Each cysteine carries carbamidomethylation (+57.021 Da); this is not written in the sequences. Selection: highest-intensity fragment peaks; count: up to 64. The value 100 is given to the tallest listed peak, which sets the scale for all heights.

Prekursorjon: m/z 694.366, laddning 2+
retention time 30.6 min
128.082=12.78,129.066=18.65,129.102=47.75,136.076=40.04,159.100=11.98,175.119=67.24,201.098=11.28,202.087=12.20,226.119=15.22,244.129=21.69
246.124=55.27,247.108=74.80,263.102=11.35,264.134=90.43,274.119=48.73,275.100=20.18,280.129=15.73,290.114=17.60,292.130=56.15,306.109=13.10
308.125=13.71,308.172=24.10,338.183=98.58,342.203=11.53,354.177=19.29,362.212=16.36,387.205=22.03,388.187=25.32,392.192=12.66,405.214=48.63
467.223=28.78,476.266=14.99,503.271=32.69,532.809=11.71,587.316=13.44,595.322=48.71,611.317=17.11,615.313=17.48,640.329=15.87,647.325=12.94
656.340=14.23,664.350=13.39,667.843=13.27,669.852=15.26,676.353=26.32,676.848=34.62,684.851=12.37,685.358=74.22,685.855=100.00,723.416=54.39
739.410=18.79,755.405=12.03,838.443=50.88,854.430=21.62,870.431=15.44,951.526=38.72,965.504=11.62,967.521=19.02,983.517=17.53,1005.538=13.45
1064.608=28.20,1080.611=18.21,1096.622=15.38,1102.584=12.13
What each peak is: y1 +R 175.119; y2 +Y 338.183; b2 +QY 292.130; b3 +L 405.214; y7-H2O 965.504; b2-H2O 274.119; b2-NH3 275.100; b3-H2O 387.205; b3-NH3 388.187; a2 264.134; precursor-H2O++ 685.358; int(PQ) 226.119; imm(Y) 136.076; precursor-H2O++ 13C 685.855
Suggested sequence: QYLLRPQEYR with a sodium ion in place of a proton (+21.982 Da) (unlocalised) [0.85]; alternatively other [0.15]
Protein's organism: Homo sapiens
Neutral mass: 1386.717 Da

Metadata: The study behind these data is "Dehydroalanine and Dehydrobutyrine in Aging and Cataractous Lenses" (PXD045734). The sample was obtained from Homo sapiens. Experimental condition: material: lens fiber cells; extract: urea-soluble fraction; lens region: inner nucleus. Peptides were produced with trypsin as the protease. Acquired on Q Exactive with HCD.